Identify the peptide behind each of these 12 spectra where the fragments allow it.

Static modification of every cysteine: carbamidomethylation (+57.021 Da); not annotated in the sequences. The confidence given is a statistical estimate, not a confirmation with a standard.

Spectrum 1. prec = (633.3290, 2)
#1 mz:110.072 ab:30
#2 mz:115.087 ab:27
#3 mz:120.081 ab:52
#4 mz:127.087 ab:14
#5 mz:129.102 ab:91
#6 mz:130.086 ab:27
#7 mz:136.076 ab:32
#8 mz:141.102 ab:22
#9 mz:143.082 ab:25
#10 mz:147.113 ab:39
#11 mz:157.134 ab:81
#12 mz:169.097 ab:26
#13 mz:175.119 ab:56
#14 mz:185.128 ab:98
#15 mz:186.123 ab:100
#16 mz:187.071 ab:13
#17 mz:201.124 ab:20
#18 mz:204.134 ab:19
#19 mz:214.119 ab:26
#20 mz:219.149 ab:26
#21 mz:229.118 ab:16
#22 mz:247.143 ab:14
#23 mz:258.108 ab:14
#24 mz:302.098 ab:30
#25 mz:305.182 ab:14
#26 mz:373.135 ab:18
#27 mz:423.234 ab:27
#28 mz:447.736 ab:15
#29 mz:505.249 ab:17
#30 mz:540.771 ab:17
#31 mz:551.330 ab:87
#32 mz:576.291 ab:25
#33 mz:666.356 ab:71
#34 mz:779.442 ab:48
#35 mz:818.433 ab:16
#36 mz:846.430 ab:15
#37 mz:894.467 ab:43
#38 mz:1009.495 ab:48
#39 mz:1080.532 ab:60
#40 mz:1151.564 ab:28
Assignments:
  175.119 y1+
  423.234 y3+
  551.330 y4+
  666.356 y5+
  779.442 y6+
  894.467 y7+
  447.736 y7++
  1009.495 y8+
  505.249 y8++
  1080.532 y9+
  540.771 y9++
  1151.564 y10+
  576.291 y10++
  185.128 b2+
  157.134 a2+
  115.087 AA-CO internal
  143.082 AA internal
  187.071 AD internal
  201.124 DI-CO internal
  229.118 DI internal
  258.108 AAD internal
  302.098 ADD internal
  373.135 AADD internal
  120.081 imm F
Hits:
- IAADDIDKTFR via the M+1 peak - firm, 99%
Chemical formula: C55H89N15O19; Theoretical neutral mass: 1263.6459 Da; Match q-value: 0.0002; Organism: Neurospora crassa; Stretches of unproven order: T9-F10

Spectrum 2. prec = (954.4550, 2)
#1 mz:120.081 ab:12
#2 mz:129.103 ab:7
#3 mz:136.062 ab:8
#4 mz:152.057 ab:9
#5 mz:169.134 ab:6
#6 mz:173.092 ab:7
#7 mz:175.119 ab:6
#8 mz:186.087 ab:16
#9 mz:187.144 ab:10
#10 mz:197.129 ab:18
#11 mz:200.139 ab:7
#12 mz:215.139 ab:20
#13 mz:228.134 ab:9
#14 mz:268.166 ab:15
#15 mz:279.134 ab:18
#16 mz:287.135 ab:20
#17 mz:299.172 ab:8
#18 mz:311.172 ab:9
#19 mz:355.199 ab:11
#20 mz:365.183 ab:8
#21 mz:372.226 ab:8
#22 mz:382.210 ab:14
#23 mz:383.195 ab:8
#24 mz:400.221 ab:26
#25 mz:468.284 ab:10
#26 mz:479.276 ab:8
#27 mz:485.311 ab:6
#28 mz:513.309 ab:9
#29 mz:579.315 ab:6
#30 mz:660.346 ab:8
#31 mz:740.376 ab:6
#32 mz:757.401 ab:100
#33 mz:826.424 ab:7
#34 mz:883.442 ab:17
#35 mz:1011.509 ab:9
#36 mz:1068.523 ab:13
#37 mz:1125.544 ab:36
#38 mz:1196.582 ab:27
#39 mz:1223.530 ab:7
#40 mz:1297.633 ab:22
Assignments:
  279.134 y2+
  660.346 y5+
  757.401 y6+
  1223.530 y12+
  215.139 b2+
  400.221 b4+
  513.309 b5+
  740.376 y6-NH3+
  826.424 y7-H3PO4+
  883.442 y8-H3PO4+
  1011.509 y10-H3PO4+
  1068.523 y11-H3PO4+
  1125.544 y12-H3PO4+
  1196.582 y13-H3PO4+
  1297.633 y14-H3PO4+
  197.129 b2-H2O+
  268.166 b3-H2O+
  382.210 b4-H2O+
  383.195 b4-NH3+
  187.144 a2+
  372.226 a4+
  485.311 a5+
  173.092 TA internal
  186.087 AN internal
  200.139 NL-CO internal
  228.134 NL internal
  287.135 TAN internal
  299.172 ANL internal
  479.276 PPRQ internal
Hits:
- LTANLTAGGGAGS[Phospho]PPRQPY - firm, 99%
Chemical formula: C79H127N24O29P; Theoretical neutral mass: 1906.8938 Da; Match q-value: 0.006; Organism: Neurospora crassa; Stretches of unproven order: L1-T2, A3-N4, T6-A7, G8-S13, P15-Q17, P18-Y19

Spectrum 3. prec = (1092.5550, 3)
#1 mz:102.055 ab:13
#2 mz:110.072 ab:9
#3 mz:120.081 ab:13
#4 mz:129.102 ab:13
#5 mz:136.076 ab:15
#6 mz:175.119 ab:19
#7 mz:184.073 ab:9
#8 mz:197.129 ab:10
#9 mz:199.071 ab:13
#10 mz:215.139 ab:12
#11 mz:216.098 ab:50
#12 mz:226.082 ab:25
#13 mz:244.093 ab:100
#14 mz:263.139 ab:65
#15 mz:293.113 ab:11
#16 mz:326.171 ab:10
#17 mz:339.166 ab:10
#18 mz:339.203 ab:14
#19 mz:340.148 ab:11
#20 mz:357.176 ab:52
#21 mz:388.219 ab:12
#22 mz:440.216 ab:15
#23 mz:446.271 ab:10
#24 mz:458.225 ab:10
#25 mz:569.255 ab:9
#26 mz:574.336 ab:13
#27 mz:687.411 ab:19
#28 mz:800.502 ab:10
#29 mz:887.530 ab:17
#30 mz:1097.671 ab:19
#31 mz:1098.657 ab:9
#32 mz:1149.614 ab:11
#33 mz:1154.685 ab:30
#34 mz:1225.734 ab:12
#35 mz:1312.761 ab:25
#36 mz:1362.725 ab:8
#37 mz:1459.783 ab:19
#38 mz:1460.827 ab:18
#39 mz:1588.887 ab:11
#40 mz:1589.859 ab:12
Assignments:
  175.119 y1+
  446.271 y4+
  574.336 y5+
  687.411 y6+
  800.502 y7+
  887.530 y8+
  1097.671 y10+
  1154.685 y11+
  1225.734 y12+
  1312.761 y13+
  1588.887 y15+
  244.093 b2+
  357.176 b3+
  458.225 b4+
  226.082 b2-H2O+
  339.166 b3-H2O+
  340.148 b3-NH3+
  440.216 b4-H2O+
  569.255 b5-H2O+
  216.098 a2+
  197.129 LT-H2O internal
  215.139 LT internal
  293.113 EY internal
  339.203 AGPL internal
  102.055 imm E
  110.072 imm H
  120.081 imm F
  136.076 imm Y
Hits:
- NELTEYEVSLLEEHEFSAGPLSILQTAVR via the M+1 peak - firm, 99%
Chemical formula: C145H228N36O50; Theoretical neutral mass: 3273.6405 Da; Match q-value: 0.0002; Organism: Neurospora crassa; Stretches of unproven order: N1-E2, E5-H14, E15-F16, P20-L21, T26-V28

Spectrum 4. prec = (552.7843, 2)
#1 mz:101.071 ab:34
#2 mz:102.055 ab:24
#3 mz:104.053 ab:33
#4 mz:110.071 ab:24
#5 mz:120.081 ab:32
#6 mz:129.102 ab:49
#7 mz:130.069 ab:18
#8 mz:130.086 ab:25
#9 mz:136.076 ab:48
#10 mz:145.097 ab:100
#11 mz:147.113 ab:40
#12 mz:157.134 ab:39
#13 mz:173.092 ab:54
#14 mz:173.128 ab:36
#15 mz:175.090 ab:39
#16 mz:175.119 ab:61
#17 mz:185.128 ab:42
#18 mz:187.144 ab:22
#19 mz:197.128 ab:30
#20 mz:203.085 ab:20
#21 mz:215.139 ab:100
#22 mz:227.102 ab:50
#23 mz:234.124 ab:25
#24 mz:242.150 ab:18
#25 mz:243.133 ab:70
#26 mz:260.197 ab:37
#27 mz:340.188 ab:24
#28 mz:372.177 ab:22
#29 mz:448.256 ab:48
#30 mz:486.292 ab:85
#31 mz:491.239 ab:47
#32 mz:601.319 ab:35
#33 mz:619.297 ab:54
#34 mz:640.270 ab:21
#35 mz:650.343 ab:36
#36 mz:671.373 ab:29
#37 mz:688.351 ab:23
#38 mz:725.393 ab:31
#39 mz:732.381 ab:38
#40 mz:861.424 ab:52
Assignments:
  175.119 y1+
  491.239 y4+
  619.297 y5+
  732.381 y6+
  861.424 y7+
  243.133 b2+
  372.177 b3+
  215.139 a2+
  101.071 imm Q
  102.055 imm E
  104.053 imm M
Hits:
- LEEIQAMNR via the M+1 peak - firm, 99%
Chemical formula: C45H78N14O16S; Theoretical neutral mass: 1102.5441 Da; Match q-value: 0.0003; Organism: Neurospora crassa; Stretches of unproven order: L1-E2, A6-N8

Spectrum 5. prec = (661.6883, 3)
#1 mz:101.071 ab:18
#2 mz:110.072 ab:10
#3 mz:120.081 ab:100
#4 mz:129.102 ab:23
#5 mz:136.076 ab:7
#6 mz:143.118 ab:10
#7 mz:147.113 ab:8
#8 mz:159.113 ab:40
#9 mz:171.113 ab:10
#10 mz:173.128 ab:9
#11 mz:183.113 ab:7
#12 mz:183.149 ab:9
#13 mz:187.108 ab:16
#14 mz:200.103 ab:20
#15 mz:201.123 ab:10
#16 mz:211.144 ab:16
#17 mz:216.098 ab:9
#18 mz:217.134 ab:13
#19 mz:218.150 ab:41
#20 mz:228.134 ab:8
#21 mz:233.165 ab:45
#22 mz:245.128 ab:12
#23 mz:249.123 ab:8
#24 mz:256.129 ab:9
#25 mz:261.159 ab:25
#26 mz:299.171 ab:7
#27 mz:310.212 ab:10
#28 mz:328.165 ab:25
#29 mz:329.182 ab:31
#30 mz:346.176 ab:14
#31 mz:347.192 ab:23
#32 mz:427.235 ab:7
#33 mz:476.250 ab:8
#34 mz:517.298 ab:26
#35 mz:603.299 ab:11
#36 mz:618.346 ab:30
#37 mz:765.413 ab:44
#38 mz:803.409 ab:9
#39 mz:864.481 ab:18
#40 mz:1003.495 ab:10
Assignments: none made
Hits: no peptide assigned

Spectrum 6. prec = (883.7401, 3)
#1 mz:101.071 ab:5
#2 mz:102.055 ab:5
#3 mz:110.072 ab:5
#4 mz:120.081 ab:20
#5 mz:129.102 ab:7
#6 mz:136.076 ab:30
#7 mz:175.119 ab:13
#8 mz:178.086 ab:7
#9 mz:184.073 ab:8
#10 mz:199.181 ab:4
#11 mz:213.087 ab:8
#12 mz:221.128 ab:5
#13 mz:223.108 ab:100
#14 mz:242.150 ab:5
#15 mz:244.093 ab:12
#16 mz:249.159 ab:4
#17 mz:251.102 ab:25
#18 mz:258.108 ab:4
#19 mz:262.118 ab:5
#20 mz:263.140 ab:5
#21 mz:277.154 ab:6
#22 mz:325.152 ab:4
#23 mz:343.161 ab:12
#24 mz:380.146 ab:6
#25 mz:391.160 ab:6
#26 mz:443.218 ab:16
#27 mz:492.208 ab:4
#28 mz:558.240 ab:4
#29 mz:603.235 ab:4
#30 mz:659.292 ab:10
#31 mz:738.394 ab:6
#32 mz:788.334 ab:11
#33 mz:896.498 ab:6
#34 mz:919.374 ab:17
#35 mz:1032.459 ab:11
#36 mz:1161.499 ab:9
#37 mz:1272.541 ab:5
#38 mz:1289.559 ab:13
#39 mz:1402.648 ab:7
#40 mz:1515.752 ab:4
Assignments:
  175.119 y1+
  443.218 y3+
  558.240 y4+
  659.292 y5+
  788.334 y6+
  919.374 y7+
  1032.459 y8+
  1161.499 y9+
  1289.559 y10+
  1402.648 y11+
  251.102 b2+
  380.146 b3+
  1272.541 y10-NH3+
  223.108 a2+
  242.150 IQ internal
  244.093 NE internal
  249.159 YL-CO internal
  258.108 QE internal
  262.118 FN internal
  263.140 VY internal
  277.154 YL internal
  325.152 NEV-H2O internal
  343.161 NEV internal
  391.160 FNE internal
  492.208 ETFN internal
  101.071 imm Q
  102.055 imm E
  110.072 imm H
  120.081 imm F
  136.076 imm Y
Hits:
- SYETFNEVYLIQELMETDMHR via the M+1 peak - good, 95%
Chemical formula: C116H174N28O39S2; Theoretical neutral mass: 2647.1934 Da; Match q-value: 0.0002; Organism: Neurospora crassa; Stretches of unproven order: S1-Y2, T4-L10, M19-H20

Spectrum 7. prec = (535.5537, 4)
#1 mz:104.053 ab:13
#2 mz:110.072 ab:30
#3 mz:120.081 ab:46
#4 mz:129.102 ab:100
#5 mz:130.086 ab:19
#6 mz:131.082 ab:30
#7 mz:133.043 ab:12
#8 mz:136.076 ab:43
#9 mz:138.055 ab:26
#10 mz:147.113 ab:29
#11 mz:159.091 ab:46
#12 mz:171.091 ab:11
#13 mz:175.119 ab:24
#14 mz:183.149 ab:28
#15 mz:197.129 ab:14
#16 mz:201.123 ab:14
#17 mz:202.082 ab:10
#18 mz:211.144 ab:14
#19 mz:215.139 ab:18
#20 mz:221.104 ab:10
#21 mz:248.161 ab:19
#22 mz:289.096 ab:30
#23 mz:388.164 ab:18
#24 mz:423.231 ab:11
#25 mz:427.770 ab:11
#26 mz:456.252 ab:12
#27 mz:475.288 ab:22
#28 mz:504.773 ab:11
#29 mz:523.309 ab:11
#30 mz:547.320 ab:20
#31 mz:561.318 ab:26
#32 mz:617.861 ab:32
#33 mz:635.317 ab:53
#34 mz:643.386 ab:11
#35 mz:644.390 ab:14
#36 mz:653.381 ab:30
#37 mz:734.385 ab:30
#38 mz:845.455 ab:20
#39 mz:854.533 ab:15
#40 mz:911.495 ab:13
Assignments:
  147.113 y1+
  248.161 y2+
  475.288 y5+
  635.317 y6+
  734.385 y7+
  911.495 b8+
  456.252 b8++
  504.773 b9++
  561.318 b10++
  617.861 b11++
  653.381 b12++
  129.102 y1-H2O+
  130.086 y1-NH3+
  201.123 y4-NH3++
  289.096 CGA internal
  388.164 VCGA internal
  133.043 imm C(cam)
Hits:
- KLTAERPDPILAVVCGAVTK via the M+1 peak - firm, 99%
Chemical formula: C94H164N26O28S; Theoretical neutral mass: 2137.1929 Da; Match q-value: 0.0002; Organism: Neurospora crassa; Stretches of unproven order: K1-D8, G16-V18

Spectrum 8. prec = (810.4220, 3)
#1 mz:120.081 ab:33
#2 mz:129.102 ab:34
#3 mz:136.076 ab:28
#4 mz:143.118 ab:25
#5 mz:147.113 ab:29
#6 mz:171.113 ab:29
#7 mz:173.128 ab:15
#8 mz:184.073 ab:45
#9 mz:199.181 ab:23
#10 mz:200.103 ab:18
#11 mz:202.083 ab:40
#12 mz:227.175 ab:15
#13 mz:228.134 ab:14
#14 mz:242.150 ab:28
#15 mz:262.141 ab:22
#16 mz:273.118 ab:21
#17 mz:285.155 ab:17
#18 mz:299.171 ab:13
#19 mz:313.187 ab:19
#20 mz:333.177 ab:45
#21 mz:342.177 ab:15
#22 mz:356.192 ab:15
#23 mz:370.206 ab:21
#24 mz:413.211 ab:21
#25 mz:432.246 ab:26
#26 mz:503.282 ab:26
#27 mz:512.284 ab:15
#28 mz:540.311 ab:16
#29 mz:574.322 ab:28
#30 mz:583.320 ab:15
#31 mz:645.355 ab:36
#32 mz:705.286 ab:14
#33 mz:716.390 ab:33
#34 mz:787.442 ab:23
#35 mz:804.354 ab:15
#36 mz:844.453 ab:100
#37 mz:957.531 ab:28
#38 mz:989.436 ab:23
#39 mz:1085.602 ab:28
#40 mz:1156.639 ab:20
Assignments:
  147.113 y1+
  262.141 y2+
  333.177 y3+
  432.246 y4+
  503.282 y5+
  574.322 y6+
  645.355 y7+
  716.390 y8+
  787.442 y9+
  844.453 y10+
  957.531 y11+
  1085.602 y13+
  1156.639 y14+
  202.083 b2+
  273.118 b3+
  705.286 b7+
  804.354 b8+
  989.436 b11+
  129.102 y1-H2O+
  184.073 b2-H2O+
  143.118 AV-CO internal
  171.113 AV internal
  200.103 AGA internal
  228.134 AVG internal
  242.150 AGI internal
  285.155 VGAG internal
  299.171 AVGA internal
  313.187 AGIA internal
Hits:
- SNATEMAVGAGIAVAGALGAAAAAVADK via the M+1 peak - firm, 99%
Chemical formula: C102H174N30O36S; Theoretical neutral mass: 2427.2428 Da; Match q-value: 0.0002; Organism: Neurospora crassa; Stretches of unproven order: S1-N2, T4-A7, G9-G11, I12-V14, G16-A17

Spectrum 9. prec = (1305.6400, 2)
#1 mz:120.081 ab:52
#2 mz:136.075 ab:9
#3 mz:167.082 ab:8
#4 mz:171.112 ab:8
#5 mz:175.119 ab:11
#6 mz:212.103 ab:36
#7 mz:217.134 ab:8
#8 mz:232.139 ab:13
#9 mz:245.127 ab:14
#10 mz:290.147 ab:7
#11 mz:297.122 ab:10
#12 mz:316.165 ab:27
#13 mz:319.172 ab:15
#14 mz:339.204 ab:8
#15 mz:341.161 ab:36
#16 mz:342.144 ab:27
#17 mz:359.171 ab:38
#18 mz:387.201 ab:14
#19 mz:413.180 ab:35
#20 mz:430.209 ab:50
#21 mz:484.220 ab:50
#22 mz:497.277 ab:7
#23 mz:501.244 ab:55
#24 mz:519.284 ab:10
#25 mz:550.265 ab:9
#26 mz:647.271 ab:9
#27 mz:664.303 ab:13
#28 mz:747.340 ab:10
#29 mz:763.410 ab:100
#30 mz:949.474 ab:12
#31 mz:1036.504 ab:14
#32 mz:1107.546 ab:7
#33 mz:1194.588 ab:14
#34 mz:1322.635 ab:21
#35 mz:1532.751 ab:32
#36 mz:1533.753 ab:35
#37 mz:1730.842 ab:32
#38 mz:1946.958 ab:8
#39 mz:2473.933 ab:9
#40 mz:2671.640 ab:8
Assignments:
  175.119 y1+
  232.139 y2+
  319.172 y3+
  519.284 y5+
  763.410 y7+
  949.474 y8+
  1036.504 y9+
  1107.546 y10+
  1194.588 y11+
  1322.635 y12+
  1946.958 y18+
  212.103 b2+
  359.171 b3+
  430.209 b4+
  501.244 b5+
  664.303 b6+
  341.161 b3-H2O+
  342.144 b3-NH3+
  413.180 b4-NH3+
  484.220 b5-NH3+
  647.271 b6-NH3+
  747.340 b7-H2O+
  217.134 PF-CO internal
  245.127 PF internal
  290.147 FAA internal
  316.165 PFA internal
  339.204 PIQ internal
  387.201 PFAA internal
  550.265 PFAAY internal
  120.081 imm F
  136.075 imm Y
Hits:
- NPFAAYTN[Deamidated]PTPIQSASWPFSLSGR - speculative, 30%
- NPFAAYTNPTPIQ[Deamidated]SASWPFSLSGR - speculative, 30%
- NPFAAYTNPTPIQSASWPFSLSGR via the M+1 peak - speculative, 30%
Organism: Neurospora crassa

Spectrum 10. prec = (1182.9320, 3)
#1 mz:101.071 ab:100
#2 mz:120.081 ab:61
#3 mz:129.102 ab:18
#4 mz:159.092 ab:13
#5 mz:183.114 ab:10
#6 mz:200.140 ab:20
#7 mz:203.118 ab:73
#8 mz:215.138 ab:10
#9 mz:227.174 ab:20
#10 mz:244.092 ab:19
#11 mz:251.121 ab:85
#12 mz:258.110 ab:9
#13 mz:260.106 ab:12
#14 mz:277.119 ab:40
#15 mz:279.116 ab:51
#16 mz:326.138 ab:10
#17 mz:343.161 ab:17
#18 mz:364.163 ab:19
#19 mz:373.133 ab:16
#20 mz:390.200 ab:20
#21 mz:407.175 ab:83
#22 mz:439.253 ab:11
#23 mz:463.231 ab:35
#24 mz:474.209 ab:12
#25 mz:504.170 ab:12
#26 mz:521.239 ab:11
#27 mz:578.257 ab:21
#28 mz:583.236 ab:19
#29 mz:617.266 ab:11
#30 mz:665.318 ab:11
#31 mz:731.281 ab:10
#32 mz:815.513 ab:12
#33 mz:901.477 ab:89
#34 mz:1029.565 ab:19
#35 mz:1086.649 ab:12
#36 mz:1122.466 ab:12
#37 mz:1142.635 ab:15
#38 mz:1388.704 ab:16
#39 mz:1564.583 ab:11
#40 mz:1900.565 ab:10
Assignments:
  364.163 y3+
  463.231 y4+
  578.257 y5+
  901.477 y8+
  1029.565 y9+
  1388.704 y12+
  279.116 b2+
  407.175 b3+
  129.102 y1-H2O+
  251.121 a2+
  227.174 II internal
  244.092 DQ internal
  260.106 MQ internal
  277.119 FE internal
  343.161 QVD internal
  373.133 DQE internal
  390.200 LFE internal
  439.253 PLLD internal
  504.170 DQEM internal
  521.239 EMLF internal
  101.071 imm Q
  120.081 imm F
Hits:
- FMQVDQEMLFEIILAANYMDIKPLLDVGCK via the M+2 peak - good, 85%
Chemical formula: C160H254N36O46S4; Theoretical neutral mass: 3543.7526 Da; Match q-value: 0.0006; Organism: Neurospora crassa; Stretches of unproven order: F1-M2, V4-Y18, M19-I21, P23-L25, G28-K30

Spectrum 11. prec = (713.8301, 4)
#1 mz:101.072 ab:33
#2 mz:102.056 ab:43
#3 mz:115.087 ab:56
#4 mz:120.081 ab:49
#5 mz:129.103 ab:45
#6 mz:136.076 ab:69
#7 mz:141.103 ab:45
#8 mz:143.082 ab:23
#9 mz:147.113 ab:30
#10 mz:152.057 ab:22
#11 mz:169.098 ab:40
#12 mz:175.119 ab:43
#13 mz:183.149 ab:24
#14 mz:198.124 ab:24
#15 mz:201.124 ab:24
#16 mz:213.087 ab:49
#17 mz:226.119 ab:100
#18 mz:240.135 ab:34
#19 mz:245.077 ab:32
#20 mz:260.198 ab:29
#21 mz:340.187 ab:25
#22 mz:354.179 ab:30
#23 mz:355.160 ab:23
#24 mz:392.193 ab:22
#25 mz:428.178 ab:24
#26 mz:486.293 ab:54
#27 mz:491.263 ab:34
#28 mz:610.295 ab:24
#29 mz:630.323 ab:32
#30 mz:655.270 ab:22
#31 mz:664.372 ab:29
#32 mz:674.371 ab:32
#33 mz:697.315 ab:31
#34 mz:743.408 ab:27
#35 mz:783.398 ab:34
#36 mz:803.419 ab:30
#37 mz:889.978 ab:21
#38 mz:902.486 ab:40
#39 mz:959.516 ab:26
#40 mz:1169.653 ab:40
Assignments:
  147.113 y1+
  260.198 y2+
  486.293 y4+
  674.371 y6+
  803.419 y7+
  902.486 y8+
  129.103 y1-H2O+
  169.098 b2-H3PO4+
  240.135 b3-H3PO4+
  355.160 b4-H3PO4+
  697.315 b8-H3PO4+
  340.187 PEL internal
  428.178 PDSQ internal
  101.072 imm Q
  102.056 imm E
Hits:
- S[Phospho]VADAAEAVETVAEPDSQVVESTPELK via the M+1 peak - good, 90%
Chemical formula: C117H192N29O51P; Theoretical neutral mass: 2850.3060 Da; Organism: Neurospora crassa; Stretches of unproven order: S1-V19, S22-T23, P24-E25

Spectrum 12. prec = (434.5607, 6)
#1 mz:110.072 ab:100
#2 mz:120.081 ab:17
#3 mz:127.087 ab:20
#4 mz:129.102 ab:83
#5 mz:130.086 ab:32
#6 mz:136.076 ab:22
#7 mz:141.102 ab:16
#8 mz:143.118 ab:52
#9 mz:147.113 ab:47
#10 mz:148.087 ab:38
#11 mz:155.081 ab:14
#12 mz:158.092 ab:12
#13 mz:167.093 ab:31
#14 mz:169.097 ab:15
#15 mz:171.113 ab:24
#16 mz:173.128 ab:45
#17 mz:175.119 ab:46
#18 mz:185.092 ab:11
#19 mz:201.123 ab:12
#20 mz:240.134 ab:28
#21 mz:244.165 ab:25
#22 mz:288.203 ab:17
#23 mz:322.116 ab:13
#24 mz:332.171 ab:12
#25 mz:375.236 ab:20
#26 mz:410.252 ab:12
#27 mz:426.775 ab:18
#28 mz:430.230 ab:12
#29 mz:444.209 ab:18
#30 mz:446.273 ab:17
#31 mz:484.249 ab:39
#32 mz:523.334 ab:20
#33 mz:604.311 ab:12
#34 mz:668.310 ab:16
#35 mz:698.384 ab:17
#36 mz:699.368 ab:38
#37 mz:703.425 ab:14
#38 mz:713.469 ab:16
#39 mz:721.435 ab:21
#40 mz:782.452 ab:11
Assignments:
  175.119 y1+
  288.203 y2+
  375.236 y3+
  446.273 y4+
  782.452 y8+
  158.092 y1-NH3+
  322.116 b3-H2O+
  240.134 PAA internal
  110.072 imm H
Hits:
- SDHHVTVDHAGHSIPTKPAAPASIR via the M+1 peak - tentative, 60%

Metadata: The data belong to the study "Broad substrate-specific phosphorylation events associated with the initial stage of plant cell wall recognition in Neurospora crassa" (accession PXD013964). The sample is from Neurospora crassa. The study asks how Neurospora crassa changes protein phosphorylation in the first minutes after sensing plant cell wall-related sugars. Sucrose-grown wild-type mycelium was starved briefly, then shifted for 2 min to D-galacturonic acid plus L-rhamnose, D-glucose, D-xylose, cellobiose or glucomannodextrins, or kept for 1 h without carbon, with 4 biological replicates. Global proteome and IMAC-enriched phosphoproteome were measured label-free. The sample was digested using trypsin. Which instrument? Q Exactive.